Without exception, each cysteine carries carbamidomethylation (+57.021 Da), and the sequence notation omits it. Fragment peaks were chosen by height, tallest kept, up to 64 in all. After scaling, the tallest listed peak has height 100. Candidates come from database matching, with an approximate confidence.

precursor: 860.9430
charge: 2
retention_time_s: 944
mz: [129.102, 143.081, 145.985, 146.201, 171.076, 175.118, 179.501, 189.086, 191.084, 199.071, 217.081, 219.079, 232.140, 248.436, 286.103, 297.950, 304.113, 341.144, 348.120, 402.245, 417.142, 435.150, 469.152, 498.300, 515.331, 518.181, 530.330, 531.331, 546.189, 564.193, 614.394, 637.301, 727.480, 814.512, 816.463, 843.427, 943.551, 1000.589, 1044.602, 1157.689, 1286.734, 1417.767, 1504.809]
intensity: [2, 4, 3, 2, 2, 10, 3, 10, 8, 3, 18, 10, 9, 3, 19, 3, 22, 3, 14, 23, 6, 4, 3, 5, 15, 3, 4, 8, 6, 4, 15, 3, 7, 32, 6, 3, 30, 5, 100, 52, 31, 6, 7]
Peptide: SESMEITESLVLGLGR
P(correct): 0.99
Next best: nothing close
Chemical formula: C72H125N19O27S
Calculated monoisotopic mass: 1719.8713 Da
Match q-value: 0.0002
Neutral mass: 1719.871 Da
Annotated peaks: 175.118 y1; 232.140 y2; 402.245 y4; 515.331 y5; 614.394 y6; 727.480 y7; 814.512 y8; 943.551 y9; 1044.602 y10; 1157.689 y11; 1286.734 y12; 1417.767 y13; 1504.809 y14; 217.081 b2; 304.113 b3; 435.150 b4; 564.193 b5; 498.300 y5-NH3; 199.071 b2-H2O; 286.103 b3-H2O; 417.142 b4-H2O; 546.189 b5-H2O; 189.086 a2; 191.084 internal SM-CO; 219.079 internal SM; 348.120 internal ESM

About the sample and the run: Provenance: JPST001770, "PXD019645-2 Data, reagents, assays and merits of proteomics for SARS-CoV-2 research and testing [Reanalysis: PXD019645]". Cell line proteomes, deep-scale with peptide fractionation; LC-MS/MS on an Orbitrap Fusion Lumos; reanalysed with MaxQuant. enzyme=trypsin. MS instrument: Orbitrap Fusion Lumos.